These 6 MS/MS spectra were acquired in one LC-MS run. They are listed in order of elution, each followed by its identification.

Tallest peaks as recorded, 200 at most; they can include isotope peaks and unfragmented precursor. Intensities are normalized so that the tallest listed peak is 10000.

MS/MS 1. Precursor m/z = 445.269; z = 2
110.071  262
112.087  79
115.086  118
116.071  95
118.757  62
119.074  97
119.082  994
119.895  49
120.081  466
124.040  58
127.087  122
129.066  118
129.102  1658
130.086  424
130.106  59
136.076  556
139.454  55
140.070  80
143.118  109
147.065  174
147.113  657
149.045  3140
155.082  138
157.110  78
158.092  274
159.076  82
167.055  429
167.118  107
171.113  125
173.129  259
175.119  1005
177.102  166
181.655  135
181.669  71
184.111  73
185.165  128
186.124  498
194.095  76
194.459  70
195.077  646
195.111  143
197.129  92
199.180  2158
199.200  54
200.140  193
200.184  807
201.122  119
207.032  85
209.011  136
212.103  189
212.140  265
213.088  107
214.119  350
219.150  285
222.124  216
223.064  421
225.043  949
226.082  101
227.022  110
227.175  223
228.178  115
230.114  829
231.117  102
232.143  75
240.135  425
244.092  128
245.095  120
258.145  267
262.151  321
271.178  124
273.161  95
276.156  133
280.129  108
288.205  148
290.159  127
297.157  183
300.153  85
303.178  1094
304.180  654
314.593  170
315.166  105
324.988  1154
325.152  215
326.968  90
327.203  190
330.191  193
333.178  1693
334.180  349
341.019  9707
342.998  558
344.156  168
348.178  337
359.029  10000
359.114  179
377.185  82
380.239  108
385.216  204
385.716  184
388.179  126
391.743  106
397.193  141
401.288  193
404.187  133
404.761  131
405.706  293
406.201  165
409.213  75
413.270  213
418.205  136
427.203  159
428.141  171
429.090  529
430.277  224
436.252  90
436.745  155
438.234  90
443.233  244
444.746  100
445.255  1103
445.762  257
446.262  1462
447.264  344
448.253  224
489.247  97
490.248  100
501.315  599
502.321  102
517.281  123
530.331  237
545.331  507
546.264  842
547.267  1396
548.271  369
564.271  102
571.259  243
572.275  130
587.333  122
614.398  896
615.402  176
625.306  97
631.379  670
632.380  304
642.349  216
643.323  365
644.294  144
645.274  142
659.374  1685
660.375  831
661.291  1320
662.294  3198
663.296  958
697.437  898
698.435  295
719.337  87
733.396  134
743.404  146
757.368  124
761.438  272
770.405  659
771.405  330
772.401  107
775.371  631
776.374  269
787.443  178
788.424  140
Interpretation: KM(+15.99)IAAALR (90%)
Bond coverage: 6 of 7
Taxon: Mycobacterium tuberculosis
Precursor neutral mass: 888.523 Da
Residues whose order the peaks leave open: none
Ion assignments:
| m/z | ion |
|---|---|
| 175.119 | y1 |
| 288.205 | y2 |
| 430.277 | y4 |
| 501.315 | y5 |
| 614.398 | y6 |
| 761.438 | y7 |
| 157.110 | y1-H2O |
| 158.092 | y1-NH3 |
| 271.178 | y2-NH3 |
| 697.437 | y7-CH4SO |
| 212.140 | b2-CH4SO |
| 443.233 | b4-NH3 |
| 222.124 | b4-NH3++ |
| 413.270 | precursor-CH4SO++ |
| 112.087 | immonium R-NH3 |
| 502.321 | y5 isotope |
| 615.402 | y6 isotope |
| 698.435 | y7-CH4SO isotope |
Likely interfering peptide: LIDGADAGR, 2+, precursor 444.23. Ions: b2 227.175, y2 232.143, y3 303.178, y4 418.205, y6 546.264, y7 661.291

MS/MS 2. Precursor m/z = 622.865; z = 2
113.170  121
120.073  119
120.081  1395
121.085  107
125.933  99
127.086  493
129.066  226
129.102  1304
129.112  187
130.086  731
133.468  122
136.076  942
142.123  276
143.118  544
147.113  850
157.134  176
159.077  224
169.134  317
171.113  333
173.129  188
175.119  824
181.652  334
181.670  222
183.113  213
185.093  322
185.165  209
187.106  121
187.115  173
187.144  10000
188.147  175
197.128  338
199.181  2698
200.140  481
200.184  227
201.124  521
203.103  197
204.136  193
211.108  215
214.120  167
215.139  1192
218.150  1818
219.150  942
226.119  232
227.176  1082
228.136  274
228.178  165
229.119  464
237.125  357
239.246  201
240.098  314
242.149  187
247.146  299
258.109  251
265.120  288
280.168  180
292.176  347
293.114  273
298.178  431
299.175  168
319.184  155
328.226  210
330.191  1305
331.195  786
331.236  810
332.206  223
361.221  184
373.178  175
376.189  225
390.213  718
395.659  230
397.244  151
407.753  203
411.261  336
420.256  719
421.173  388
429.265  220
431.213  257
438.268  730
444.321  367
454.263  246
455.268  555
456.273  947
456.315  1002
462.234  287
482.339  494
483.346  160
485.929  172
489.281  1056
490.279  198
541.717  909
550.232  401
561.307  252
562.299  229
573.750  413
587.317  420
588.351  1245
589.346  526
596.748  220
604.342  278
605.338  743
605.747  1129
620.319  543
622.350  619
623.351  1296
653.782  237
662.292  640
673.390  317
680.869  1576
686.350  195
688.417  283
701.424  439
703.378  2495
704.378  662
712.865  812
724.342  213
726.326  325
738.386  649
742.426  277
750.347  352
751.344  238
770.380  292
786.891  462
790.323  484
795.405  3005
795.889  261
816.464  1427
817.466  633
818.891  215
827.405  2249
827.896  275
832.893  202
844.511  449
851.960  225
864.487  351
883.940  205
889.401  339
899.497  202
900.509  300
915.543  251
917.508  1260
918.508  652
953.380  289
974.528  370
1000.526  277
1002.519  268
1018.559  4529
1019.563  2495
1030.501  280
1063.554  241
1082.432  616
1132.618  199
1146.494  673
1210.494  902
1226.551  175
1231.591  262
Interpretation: IITTLDVVSAGR (99%)
Bond coverage: 8 of 11
Taxon: Mycobacterium tuberculosis
Precursor neutral mass: 1243.715 Da
Residues whose order the peaks leave open: S9-G11
Ion assignments:
| m/z | ion |
|---|---|
| 175.119 | y1 |
| 390.213 | y4 |
| 489.281 | y5 |
| 588.351 | y6 |
| 703.378 | y7 |
| 816.464 | y8 |
| 917.508 | y9 |
| 1018.559 | y10 |
| 227.176 | b2 |
| 328.226 | b3 |
| 686.350 | y7-NH3 |
| 899.497 | y9-H2O |
| 411.261 | b4-H2O |
| 199.181 | a2 |
| 200.184 | a2 isotope |
| 228.178 | b2 isotope |
| 704.378 | y7 isotope |
| 817.466 | y8 isotope |
| 918.508 | y9 isotope |
| 1019.563 | y10 isotope |
Likely interfering peptide: TLNDM(+15.99)RQEYEQLIAK, 3+, precursor 623.31. Ions: y1 147.113, b2 215.139, y2 218.150, y3 331.236, y4 444.321, y6 701.424, y7 864.487

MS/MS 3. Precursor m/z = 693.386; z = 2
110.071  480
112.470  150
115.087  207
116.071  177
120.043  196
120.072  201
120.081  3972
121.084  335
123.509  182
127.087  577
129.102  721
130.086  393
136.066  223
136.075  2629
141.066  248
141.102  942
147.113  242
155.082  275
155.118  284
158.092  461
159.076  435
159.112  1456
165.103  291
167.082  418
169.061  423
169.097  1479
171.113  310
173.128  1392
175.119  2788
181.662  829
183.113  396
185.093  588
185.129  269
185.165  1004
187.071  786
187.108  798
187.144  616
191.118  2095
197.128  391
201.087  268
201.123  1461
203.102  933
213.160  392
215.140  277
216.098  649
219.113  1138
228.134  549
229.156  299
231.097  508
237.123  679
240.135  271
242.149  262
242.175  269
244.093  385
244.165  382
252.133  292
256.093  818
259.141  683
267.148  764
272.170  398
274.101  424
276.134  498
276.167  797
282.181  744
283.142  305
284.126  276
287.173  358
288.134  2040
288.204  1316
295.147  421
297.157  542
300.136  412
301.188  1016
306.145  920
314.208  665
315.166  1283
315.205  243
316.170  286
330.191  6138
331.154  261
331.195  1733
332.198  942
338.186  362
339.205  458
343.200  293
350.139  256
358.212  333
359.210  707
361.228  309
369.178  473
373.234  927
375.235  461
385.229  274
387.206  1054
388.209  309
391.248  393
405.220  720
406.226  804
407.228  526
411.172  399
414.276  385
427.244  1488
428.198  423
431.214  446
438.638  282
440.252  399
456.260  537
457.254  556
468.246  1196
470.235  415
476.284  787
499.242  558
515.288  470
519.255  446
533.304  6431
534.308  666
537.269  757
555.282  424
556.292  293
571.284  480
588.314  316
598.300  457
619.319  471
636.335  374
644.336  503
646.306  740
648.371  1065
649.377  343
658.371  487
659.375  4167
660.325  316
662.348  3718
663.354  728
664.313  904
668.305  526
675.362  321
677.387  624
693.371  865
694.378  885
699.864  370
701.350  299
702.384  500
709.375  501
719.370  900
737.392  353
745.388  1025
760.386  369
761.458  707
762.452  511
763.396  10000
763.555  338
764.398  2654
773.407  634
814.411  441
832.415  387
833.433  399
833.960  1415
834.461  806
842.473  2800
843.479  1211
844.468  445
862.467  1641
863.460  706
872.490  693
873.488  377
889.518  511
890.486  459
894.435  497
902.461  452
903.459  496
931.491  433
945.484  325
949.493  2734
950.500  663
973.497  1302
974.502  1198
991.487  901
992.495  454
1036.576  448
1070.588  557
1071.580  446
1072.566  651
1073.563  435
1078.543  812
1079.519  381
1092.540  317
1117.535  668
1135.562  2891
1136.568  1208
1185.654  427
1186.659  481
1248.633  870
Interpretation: TVLVAEAVELADR (90%)
Bond coverage: 7 of 12
Taxon: Mycobacterium tuberculosis
Precursor neutral mass: 1384.757 Da
Residues whose order the peaks leave open: T1-V2, V8-D12
Ion assignments:
| m/z | ion |
|---|---|
| 175.119 | y1 |
| 702.384 | y6 |
| 773.407 | y7 |
| 387.206 | y7++ |
| 902.461 | y8 |
| 973.497 | y9 |
| 1072.566 | y10 |
| 1185.654 | y11 |
| 201.123 | b2 |
| 314.208 | b3 |
| 158.092 | y1-NH3 |
| 456.260 | y4-H2O |
| 183.113 | b2-H2O |
| 173.128 | a2 |
| 903.459 | y8 isotope |
| 974.502 | y9 isotope |
| 1073.563 | y10 isotope |
| 1186.659 | y11 isotope |
Likely interfering peptide: AFSVQMPALGESVTEGTVTR, 3+, precursor 694.02. Ions: b2 219.113, y2 276.167, b3 306.145, y3 375.235, y4 476.284, y5 533.304, y6 662.348, b6 664.313, y7 763.396, y8 862.467, b9 945.484, y9 949.493, y10 1078.543, y11 1135.562

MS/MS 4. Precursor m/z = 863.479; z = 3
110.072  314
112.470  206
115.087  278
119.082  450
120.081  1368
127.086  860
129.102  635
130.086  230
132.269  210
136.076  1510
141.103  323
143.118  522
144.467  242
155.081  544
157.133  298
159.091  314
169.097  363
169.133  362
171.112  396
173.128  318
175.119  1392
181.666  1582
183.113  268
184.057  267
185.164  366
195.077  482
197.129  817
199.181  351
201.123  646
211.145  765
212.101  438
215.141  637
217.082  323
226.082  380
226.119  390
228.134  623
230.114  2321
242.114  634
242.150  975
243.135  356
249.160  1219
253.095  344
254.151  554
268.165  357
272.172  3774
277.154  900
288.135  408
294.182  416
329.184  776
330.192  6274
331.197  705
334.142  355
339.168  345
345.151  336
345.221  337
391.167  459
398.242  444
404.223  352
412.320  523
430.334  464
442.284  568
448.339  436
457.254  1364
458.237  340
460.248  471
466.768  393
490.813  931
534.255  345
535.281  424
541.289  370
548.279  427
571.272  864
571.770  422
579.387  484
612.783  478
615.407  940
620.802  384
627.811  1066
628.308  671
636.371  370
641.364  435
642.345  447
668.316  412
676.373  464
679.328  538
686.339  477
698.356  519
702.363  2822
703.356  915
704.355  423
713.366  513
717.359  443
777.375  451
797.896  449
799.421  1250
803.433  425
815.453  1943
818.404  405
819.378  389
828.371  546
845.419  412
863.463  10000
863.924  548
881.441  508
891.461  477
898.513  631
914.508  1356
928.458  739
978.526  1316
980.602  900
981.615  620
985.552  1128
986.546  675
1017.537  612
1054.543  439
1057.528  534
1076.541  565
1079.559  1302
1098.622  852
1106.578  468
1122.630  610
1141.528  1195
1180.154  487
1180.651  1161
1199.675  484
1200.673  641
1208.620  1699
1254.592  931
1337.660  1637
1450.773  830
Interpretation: TQVQLNAVAVHDLTLAVLPGMIER (90%)
Bond coverage: 10 of 23
Taxon: Mycobacterium tuberculosis
Precursor neutral mass: 2587.415 Da
Residues whose order the peaks leave open: T1-Q2, Q4-L13, P19-G20, M21-E23
Ion assignments:
| m/z | ion |
|---|---|
| 175.119 | y1 |
| 548.279 | y4 |
| 702.363 | y6 |
| 815.453 | y7 |
| 914.508 | y8 |
| 985.552 | y9 |
| 1098.622 | y10 |
| 1199.675 | y11 |
| 1180.154 | y22++ |
| 230.114 | b2 |
| 329.184 | b3 |
| 212.101 | b2-H2O |
| 110.072 | immonium H |
| 1180.651 | y22++ isotope |
| 1200.673 | y11 isotope |

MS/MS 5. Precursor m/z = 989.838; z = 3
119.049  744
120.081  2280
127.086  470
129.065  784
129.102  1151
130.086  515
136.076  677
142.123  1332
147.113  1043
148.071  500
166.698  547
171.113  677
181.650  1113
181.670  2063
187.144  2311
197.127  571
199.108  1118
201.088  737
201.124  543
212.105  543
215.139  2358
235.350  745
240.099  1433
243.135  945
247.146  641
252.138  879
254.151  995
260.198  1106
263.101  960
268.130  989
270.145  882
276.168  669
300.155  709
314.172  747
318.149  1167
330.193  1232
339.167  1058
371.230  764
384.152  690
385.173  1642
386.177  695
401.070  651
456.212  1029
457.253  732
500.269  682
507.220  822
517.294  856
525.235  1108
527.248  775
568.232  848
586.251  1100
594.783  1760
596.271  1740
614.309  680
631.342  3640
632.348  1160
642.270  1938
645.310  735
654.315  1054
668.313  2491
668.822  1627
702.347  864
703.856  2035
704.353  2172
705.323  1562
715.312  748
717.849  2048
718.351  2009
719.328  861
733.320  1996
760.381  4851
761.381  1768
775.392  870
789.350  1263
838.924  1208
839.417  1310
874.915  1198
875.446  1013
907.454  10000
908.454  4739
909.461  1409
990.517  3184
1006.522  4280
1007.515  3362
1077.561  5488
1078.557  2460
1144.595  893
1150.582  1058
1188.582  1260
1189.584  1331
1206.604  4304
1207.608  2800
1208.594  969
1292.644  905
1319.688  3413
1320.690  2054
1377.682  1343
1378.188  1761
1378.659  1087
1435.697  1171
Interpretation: ITPTADAADFKGVDFVIEAVFENQELK (99%)
Bond coverage: 12 of 26
Taxon: Mycobacterium tuberculosis
Precursor neutral mass: 2966.492 Da
Residues whose order the peaks leave open: I1-T2, P3-G12, V13-V16, Q24-E25
Ion assignments:
| m/z | ion |
|---|---|
| 147.113 | y1 |
| 260.198 | y2 |
| 517.294 | y4 |
| 631.342 | y5 |
| 760.381 | y6 |
| 907.454 | y7 |
| 1006.522 | y8 |
| 1077.561 | y9 |
| 1206.604 | y10 |
| 1319.688 | y11 |
| 215.139 | b2 |
| 1188.582 | b12 |
| 129.102 | y1-H2O |
| 130.086 | y1-NH3 |
| 371.230 | y3-H2O |
| 500.269 | y4-NH3 |
| 1189.584 | y10-NH3 |
| 197.127 | b2-H2O |
| 187.144 | a2 |
| 171.113 | int(AV) |
| 199.108 | int(TP) |
| 201.088 | int(EA) |
| 243.135 | int(IE) |
| 247.146 | int(FV) |
| 263.101 | int(DF) |
| 270.145 | int(PTA) |
| 300.155 | int(TPT) |
| 314.172 | int(IEA) |
| 385.173 | int(PTAD) |
| 456.212 | int(PTADA) |
| 527.248 | int(PTADAA) |
| 120.081 | immonium F |
| 386.177 | int(PTAD) isotope |
| 632.348 | y5 isotope |
| 761.381 | y6 isotope |
| 908.454 | y7 isotope |
| 909.461 | y7 2nd isotope |
| 1078.557 | y9 isotope |
| 1207.608 | y10 isotope |
| 1320.690 | y11 isotope |

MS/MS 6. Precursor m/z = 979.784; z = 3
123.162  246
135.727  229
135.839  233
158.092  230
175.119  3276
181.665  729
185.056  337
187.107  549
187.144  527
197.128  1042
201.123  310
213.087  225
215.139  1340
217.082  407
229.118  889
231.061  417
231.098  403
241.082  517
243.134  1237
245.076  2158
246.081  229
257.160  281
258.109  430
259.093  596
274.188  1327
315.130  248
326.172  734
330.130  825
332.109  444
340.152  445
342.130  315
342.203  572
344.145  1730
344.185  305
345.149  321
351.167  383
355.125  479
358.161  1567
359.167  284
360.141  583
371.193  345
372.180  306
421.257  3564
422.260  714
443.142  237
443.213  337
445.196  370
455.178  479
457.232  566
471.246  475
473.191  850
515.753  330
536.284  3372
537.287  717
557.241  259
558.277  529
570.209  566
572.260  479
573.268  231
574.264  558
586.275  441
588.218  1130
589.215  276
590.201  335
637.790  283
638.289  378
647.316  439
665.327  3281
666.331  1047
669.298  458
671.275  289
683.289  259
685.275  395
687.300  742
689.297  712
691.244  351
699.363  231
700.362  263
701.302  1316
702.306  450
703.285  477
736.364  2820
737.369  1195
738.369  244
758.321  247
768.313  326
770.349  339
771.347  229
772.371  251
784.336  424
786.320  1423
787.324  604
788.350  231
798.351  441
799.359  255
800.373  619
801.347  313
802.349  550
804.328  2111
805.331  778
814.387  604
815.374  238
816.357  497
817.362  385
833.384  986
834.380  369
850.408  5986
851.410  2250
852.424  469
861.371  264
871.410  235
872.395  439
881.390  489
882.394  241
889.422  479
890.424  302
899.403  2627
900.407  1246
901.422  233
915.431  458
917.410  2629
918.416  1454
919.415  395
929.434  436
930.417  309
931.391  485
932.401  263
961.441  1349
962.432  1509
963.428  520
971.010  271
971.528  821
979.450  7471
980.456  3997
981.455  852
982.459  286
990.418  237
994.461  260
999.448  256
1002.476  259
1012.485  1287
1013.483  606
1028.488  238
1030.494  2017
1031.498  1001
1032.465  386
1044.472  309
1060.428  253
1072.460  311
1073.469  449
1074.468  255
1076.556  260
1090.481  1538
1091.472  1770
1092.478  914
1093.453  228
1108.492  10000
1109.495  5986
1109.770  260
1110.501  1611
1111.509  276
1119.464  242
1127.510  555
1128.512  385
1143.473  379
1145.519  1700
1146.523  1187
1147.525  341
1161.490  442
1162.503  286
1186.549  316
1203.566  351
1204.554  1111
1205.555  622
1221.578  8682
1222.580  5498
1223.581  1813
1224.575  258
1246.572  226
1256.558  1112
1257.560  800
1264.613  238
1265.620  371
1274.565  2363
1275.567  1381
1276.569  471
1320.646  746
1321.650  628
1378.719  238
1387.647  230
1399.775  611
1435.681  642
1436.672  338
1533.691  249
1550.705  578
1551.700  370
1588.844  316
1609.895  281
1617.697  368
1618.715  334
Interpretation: LTEETDDLLDEIDDVLEENAEDFVR (99%)
Bond coverage: 20 of 24
Taxon: Mycobacterium tuberculosis
Precursor neutral mass: 2936.330 Da
Residues whose order the peaks leave open: L1-T2, E4-D6
Ion assignments:
| m/z | ion |
|---|---|
| 175.119 | y1 |
| 274.188 | y2 |
| 421.257 | y3 |
| 536.284 | y4 |
| 665.327 | y5 |
| 736.364 | y6 |
| 850.408 | y7 |
| 1108.492 | y9 |
| 1221.578 | y10 |
| 1320.646 | y11 |
| 1435.681 | y12 |
| 1550.705 | y13 |
| 215.139 | b2 |
| 344.185 | b3 |
| 689.297 | b6 |
| 804.328 | b7 |
| 917.410 | b8 |
| 1030.494 | b9 |
| 1145.519 | b10 |
| 1274.565 | b11 |
| 1387.647 | b12 |
| 1617.697 | b14 |
| 158.092 | y1-NH3 |
| 257.160 | y2-NH3 |
| 647.316 | y5-H2O |
| 833.384 | y7-NH3 |
| 961.441 | y8-H2O |
| 962.432 | y8-NH3 |
| 1090.481 | y9-H2O |
| 1091.472 | y9-NH3 |
| 1203.566 | y10-H2O |
| 1204.554 | y10-NH3 |
| 197.128 | b2-H2O |
| 326.172 | b3-H2O |
| 786.320 | b7-H2O |
| 899.403 | b8-H2O |
| 1012.485 | b9-H2O |
| 1127.510 | b10-H2O |
| 1256.558 | b11-H2O |
| 187.144 | a2 |
| 1246.572 | a11 |
| 201.123 | int(DL-CO) |
| 213.087 | int(TE-H2O) |
| 217.082 | int(TD) |
| 229.118 | int(DL) |
| 231.061 | int(DD) |
| 231.098 | int(TE) |
| 241.082 | int(EE-H2O) |
| 243.134 | int(EI) |
| 245.076 | int(DE) |
| 259.093 | int(EE) |
| 315.130 | int(ENA) |
| 330.130 | int(DDV) |
| 332.109 | int(TDD) |
| 340.152 | int(LDE-H2O) |
| 342.130 | int(TEE-H2O) |
| 342.203 | int(DLL) |
| 344.145 | int(DDL) |
| 358.161 | int(LDE) |
| 360.141 | int(TEE) |
| 372.180 | int(LEE) |
| 443.213 | int(IDDV) |
| 445.196 | int(TDDL) |
| 457.232 | int(DDLL) |
| 471.246 | int(LLDE) |
| 473.191 | int(DEID) |
| 246.081 | int(DE) isotope |
| 345.149 | int(DDL) isotope |
| 359.167 | int(LDE) isotope |
| 422.260 | y3 isotope |
| 537.287 | y4 isotope |
| 666.331 | y5 isotope |
| 737.369 | y6 isotope |
| 738.369 | y6 2nd isotope |
| 787.324 | b7-H2O isotope |
| 805.331 | b7 isotope |
| 834.380 | y7-NH3 isotope |
| 851.410 | y7 isotope |
| 900.407 | b8-H2O isotope |
| 918.416 | b8 isotope |
| 919.415 | b8 2nd isotope |
| 963.428 | y8-NH3 isotope |
| 1013.483 | b9-H2O isotope |
| 1031.498 | b9 isotope |
| 1092.478 | y9-NH3 isotope |
| 1109.495 | y9 isotope |
| 1110.501 | y9 2nd isotope |
| 1111.509 | y9 3rd isotope |
| 1128.512 | b10-H2O isotope |
| 1146.523 | b10 isotope |
| 1147.525 | b10 2nd isotope |
| 1205.555 | y10-NH3 isotope |
| 1222.580 | y10 isotope |
| 1223.581 | y10 2nd isotope |
| 1224.575 | y10 3rd isotope |
| 1257.560 | b11-H2O isotope |
| 1275.567 | b11 isotope |
| 1276.569 | b11 2nd isotope |
| 1321.650 | y11 isotope |
| 1436.672 | y12 isotope |
| 1551.700 | y13 isotope |

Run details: Source species: Mycobacterium tuberculosis H37Rv. The proteins were cleaved with trypsin. Tandem mass spectra were obtained on Orbitrap Eclipse.